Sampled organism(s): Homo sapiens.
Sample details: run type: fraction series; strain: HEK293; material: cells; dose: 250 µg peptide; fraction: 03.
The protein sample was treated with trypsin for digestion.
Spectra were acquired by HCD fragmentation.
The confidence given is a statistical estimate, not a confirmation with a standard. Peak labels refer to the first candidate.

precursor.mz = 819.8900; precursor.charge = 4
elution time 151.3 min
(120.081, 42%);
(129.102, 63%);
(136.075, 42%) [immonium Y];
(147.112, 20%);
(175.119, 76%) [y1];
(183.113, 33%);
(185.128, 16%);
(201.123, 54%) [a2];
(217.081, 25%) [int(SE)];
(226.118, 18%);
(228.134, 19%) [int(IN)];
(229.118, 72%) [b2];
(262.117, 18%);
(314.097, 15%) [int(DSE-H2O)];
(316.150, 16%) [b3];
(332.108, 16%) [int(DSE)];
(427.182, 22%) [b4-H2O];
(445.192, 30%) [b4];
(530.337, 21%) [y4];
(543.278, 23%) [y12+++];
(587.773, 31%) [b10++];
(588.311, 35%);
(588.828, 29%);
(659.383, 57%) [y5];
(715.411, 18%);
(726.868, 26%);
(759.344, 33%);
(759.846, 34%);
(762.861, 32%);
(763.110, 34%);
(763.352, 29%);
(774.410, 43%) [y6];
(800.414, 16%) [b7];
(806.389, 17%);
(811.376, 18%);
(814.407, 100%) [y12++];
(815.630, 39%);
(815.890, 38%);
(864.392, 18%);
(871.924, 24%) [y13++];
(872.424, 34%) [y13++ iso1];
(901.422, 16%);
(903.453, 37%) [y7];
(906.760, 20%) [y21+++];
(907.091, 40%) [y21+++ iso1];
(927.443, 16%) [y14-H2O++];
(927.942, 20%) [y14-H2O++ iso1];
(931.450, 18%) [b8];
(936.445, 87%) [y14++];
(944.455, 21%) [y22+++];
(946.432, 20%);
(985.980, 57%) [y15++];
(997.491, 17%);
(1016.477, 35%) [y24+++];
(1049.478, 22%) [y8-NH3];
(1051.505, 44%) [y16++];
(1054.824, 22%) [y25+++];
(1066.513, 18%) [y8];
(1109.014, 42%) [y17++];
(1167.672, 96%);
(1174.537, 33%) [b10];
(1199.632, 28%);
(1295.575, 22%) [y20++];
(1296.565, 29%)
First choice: LDSELKNMQDMVEDYRNKYEDEINKR selected as M+1 (probable, 90%)
Mods: none; Calculated monoisotopic mass: 3274.5234 Da; Backbone bonds with an ion: 20 of 25; From protein: Keratin, type II cytoskeletal 1 (KRT1, P04264); Residues: 252-277; Measured neutral mass: 3275.531 Da (M+1 peak); Residues whose order the peaks leave open: Y15-K18, I23-K25